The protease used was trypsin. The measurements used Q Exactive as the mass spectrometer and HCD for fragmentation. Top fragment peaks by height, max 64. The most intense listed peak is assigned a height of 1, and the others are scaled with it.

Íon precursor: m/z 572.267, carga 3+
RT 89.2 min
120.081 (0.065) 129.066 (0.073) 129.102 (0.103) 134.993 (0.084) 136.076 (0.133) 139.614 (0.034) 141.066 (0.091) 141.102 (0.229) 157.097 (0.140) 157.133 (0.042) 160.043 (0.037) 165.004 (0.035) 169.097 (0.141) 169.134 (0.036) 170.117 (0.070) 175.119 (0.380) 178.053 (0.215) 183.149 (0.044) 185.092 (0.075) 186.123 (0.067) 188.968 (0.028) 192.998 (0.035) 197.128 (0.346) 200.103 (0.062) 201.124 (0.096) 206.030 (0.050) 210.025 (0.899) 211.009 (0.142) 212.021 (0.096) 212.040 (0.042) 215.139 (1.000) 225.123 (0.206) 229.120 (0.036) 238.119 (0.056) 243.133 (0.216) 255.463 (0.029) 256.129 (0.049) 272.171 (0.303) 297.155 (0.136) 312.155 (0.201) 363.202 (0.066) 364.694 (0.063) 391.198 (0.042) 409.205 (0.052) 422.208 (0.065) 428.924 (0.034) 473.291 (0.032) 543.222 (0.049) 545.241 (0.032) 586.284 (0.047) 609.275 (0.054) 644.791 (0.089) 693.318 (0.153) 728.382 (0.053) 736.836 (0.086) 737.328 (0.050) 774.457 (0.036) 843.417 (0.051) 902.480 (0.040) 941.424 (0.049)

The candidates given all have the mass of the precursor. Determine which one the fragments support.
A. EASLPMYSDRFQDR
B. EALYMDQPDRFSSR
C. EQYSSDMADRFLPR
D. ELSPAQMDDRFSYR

Choice D, ELSPAQMDDRFSYR. Totals of matched b and y ions: 2 for A, 1 for B, 2 for C and 11 for D.

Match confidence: secure
Identified fragments: 120.081 [F immonium] | 136.076 [Y immonium] | 141.102 [int. PA-CO] | 157.097 [int. SP-CO] | 169.097 [int. PA] | 175.119 [y1] | 185.092 [int. SP] | 200.103 [int. AQ] | 201.124 [int. LS] | 215.139 [a2] | 225.123 [b2-H2O] | 238.119 [int. SPA-H2O] | 243.133 [b2] | 256.129 [int. SPA] | 297.155 [int. PAQ] | 312.155 [b3-H2O] | 364.694 [y5++] | 409.205 [b4-H2O] | 422.208 [y6++] | 543.222 [int. PAQMD] | 545.241 [y8++] | 609.275 [y9++] | 644.791 [y10++] | 693.318 [y11++] | 728.382 [y5] | 736.836 [y12++] | 843.417 [y6] | 941.424 [y7-NH3]